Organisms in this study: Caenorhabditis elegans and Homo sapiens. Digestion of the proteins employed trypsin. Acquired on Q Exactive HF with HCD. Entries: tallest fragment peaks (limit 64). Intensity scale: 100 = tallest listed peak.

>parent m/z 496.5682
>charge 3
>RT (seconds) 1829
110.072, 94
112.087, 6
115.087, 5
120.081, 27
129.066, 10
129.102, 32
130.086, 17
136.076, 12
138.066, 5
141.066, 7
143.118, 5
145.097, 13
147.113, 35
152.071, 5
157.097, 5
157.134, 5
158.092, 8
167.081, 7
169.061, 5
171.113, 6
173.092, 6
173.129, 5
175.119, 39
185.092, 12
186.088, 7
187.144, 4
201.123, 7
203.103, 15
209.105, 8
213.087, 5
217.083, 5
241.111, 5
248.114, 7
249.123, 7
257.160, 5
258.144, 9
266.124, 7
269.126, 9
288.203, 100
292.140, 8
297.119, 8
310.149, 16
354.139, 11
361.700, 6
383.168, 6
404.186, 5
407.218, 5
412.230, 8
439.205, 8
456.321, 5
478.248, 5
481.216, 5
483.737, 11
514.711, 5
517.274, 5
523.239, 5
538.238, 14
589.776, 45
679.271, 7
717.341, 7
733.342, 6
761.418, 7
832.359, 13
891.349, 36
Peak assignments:
y_1	175.119
y_2	288.203
y_5++	361.700
y_7++	483.737
y_9++	589.776
y_10+++	439.205
b_2	173.092
b_3	310.149
y_1-NH3	158.092
b_3-H2O	292.140
a_2	145.097
PD-CO internal	185.092
AH internal	209.105
PD internal	213.087
immonium H	110.072
immonium R-NH3	112.087
immonium Y	136.076
Candidate: TAHPDEDRYDIR (firm)
Chemical formula: C62H94N20O23; Explained intensity: 48%; Protein: RING-type E3 ubiquitin transferase (znf-598, A0A5K1ICF1); Position in protein: 154-165; Taxon: Caenorhabditis elegans; Observed mass: 1486.683 Da; Order not fixed by the main ion series: T1-A2, P4-D5, E6-D7, R8-D10